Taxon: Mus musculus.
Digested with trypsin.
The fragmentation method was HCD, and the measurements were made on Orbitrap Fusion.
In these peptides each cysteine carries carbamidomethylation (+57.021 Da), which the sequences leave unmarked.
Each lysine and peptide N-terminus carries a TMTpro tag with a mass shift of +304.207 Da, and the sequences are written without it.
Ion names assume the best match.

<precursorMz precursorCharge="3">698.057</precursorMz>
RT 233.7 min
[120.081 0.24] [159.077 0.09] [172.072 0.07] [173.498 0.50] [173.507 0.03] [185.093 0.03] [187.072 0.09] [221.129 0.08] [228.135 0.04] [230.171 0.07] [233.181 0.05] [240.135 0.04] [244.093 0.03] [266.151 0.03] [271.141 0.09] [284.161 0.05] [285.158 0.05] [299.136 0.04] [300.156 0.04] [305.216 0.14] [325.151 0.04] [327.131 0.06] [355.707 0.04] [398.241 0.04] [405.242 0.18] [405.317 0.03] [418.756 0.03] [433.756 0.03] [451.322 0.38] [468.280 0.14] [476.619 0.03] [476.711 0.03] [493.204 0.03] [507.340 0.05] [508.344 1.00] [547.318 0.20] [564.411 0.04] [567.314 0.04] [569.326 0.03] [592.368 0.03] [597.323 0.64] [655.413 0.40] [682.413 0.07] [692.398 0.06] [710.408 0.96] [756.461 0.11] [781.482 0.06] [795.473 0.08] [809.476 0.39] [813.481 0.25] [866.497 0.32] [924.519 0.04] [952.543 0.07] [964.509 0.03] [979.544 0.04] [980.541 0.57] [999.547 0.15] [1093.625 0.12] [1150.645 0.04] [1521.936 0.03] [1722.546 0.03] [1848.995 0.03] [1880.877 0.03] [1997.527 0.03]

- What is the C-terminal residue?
  Lysine (K)

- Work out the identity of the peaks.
  451.322,y1 +K
508.344,y2 +G
655.413,y3 +F
756.461,y4 +T
813.481,y5 +G
999.547,y7 +GE
468.280,b1 +Y
597.323,b2 +E
710.408,b3 +I
809.476,b4 +V
866.497,b5 +G
980.541,b6 +N
1093.625,b7 +L
1150.645,b8 +G
795.473,y5-H2O
398.241,y5-H2O++
924.519,y6-H2O
692.398,b3-H2O
569.326,a2
682.413,a3
781.482,a4
952.543,a6
159.077,internal GT
172.072,internal GN
187.072,internal GE
228.135,internal NL
244.093,internal GEG
271.141,internal VGN
285.158,internal GNL
300.156,internal LGE
120.081,imm(F)
305.216,cleaved tag

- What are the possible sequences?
  #1 YEIVGNLGEGTFGK (99%)